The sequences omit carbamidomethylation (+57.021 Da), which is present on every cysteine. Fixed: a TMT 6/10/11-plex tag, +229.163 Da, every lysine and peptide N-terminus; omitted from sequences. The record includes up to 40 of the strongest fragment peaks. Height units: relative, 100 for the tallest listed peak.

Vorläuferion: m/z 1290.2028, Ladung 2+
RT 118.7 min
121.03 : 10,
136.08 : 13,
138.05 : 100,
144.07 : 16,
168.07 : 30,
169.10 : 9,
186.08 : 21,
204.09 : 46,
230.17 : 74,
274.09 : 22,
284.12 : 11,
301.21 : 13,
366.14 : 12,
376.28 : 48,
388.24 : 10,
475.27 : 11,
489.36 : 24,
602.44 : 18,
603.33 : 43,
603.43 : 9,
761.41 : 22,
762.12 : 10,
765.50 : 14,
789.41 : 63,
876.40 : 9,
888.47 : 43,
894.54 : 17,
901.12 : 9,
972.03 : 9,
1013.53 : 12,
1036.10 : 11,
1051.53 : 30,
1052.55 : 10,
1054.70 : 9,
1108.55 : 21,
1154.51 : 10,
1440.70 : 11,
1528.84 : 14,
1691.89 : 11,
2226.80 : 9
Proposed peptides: {"ASSQWVYGPAYFVEYLIK": "99%"}
PTMs: only the fixed ones; Molecular formula: C120[13C]8H185N23[15N]2O31; Monoisotopic mass: 2578.3877 Da; Mass error: +1.3 ppm; Bonds covered: 13 of 17; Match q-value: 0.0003; Observed mass: 2578.391 Da
Ions assigned:
ion	m/z
immonium Y	136.08
int. PA	169.10
whole tag	230.17
b1	301.21
y1	376.28
b2	388.24
b3	475.27
y2	489.36
y3	602.44
b4	603.33
a5	761.41
y4	765.50
b5	789.41
b6	888.47
y5	894.54
b7	1051.53
b8	1108.55
y11	1528.84
y12	1691.89

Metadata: Source organism: Canis lupus familiaris. The sample: material: cerebrospinal fluid; multiplexed groups: intervertebral disc herniation and healthy control, with pooled internal standard. Proteolytic enzyme: trypsin. Spectra were acquired on Q Exactive Plus.